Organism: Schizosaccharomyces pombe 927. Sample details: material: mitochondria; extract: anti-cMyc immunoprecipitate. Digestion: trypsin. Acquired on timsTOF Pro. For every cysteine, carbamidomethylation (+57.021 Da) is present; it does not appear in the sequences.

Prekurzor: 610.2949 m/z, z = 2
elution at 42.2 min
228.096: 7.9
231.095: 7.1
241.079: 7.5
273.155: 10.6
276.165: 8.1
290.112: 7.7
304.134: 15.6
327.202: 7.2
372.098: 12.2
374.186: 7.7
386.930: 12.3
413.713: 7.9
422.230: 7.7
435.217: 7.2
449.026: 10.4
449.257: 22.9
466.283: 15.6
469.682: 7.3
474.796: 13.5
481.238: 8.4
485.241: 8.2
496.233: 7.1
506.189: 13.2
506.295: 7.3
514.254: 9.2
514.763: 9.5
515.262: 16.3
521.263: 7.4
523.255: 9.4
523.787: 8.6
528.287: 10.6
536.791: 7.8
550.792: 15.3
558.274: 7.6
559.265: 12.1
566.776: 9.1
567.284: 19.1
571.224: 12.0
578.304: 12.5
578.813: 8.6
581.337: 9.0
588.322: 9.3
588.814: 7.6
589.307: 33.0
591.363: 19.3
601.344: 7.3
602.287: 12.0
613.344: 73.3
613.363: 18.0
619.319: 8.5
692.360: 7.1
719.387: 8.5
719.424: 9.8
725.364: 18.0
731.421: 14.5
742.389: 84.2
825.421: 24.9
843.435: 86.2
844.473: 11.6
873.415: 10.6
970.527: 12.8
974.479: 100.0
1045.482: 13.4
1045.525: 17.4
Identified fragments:
  466.283 y3
  613.344 y4
  742.389 y5
  843.435 y6
  422.230 y6(2+)
  974.479 y7
  1045.525 y8
  523.255 y8(2+)
  566.776 y9(2+)
  1045.482 b9
  449.257 y3-17
  725.364 y5-17
  825.421 y6-18
  413.713 y6-17(2+)
  514.254 y8-18(2+)
  558.274 y9-17(2+)
  228.096 b3-18
  304.134 int AMT
Call: SSAMTEFYKR
P(correct): 99%
Modifications: none; Monoisotopic mass: 1218.5703 Da; Mass error: +4.0 ppm; Backbone bonds with an ion: 8 of 9; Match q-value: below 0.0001; Protein match: Pyruvate dehydrogenase E1 component subunit alpha, mitochondrial (pda1, Q10489); Protein positions: 253-262; Organism: Schizosaccharomyces pombe; Observed mass: 1218.575 Da